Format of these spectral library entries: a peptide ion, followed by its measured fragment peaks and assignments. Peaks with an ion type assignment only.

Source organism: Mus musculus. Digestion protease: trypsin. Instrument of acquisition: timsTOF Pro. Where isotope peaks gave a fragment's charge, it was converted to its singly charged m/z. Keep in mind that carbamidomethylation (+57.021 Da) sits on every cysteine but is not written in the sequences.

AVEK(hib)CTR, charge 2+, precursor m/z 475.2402
276.170	48	y2
436.194	85	y3
466.241	84	precursor-H2O²⁺
514.283	13	b4
632.316	31	y4-H2O
650.328	318	y4
761.358	167	y5-H2O
779.369	999	y5
878.436	121	y6
949.478	879	precursor
Reliability: 90%

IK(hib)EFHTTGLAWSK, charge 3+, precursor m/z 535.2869
457.266	13	b3
661.368	20	y6
741.399	24	b5
762.415	38	y7
842.445	12	b6
863.458	23	y8
1258.620	27	y11-H2O
1276.634	78	y11
1490.767	125	y12
1603.849	999	precursor
Reliability: 90%